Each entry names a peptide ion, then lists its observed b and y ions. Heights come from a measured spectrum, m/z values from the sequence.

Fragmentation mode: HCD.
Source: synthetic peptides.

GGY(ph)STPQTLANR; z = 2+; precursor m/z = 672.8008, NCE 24
175.12	2	y1
289.16	8	y2
358.08	18	b3
360.20	22	y3
400.22	3	y7++
445.11	7	b4
450.75	1	y8++
473.28	8	y4
546.16	21	b5
574.33	11	y5
615.78	2	y10++
644.29	1	y11++
702.39	2	y6
771.27	4	b7
799.44	100	y7
872.32	3	b8
900.49	12	y8
985.40	6	b9
987.52	11	y9
1056.44	4	b10
1170.48	1	b11

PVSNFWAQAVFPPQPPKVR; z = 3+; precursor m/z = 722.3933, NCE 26
175.12	3	y1
197.13	8	b2
284.16	2	b3
298.70	5	y5++
398.20	2	b4
411.25	3	y7++
459.78	100	y8++
533.31	19	y9++
545.27	5	b5
596.39	13	y5
618.37	2	y11++
682.40	3	y12++
717.91	5	y13++
724.45	2	y6
731.35	6	b6
802.39	4	b7
810.95	11	y14++
821.50	26	y7
884.49	4	y15++
918.55	65	y8
930.45	7	b8
941.51	4	y16++
985.03	34	y17++
1001.48	20	b9
1034.56	4	y18++
1065.62	16	y9
1100.55	18	b10
1164.69	3	y10
1235.73	3	y11
1247.62	10	b11

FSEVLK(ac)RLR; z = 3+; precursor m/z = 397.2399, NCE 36
175.12	27	y1
235.11	4	b2
288.20	10	y2
307.71	4	y4++
364.25	12	y5++
413.78	37	y6++
444.30	1	y3
478.31	32	y7++
521.82	100	y8++
614.41	4	y4
727.49	5	y5
826.56	2	y6

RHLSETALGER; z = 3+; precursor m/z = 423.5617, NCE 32
147.59	4	b2++
175.12	67	y1
204.13	12	b3++
237.64	3	y4++
247.65	30	b4++
294.17	57	b2
304.16	3	y2
312.17	17	b5++
361.18	100	y3
362.69	17	b6++
398.21	3	b7++
407.25	25	b3
474.27	100	y4
483.26	9	b9++
494.28	18	b4
545.30	64	y5
623.33	33	b5
646.35	38	y6
724.37	20	b6
775.39	9	y7
795.41	22	b7
862.43	11	y8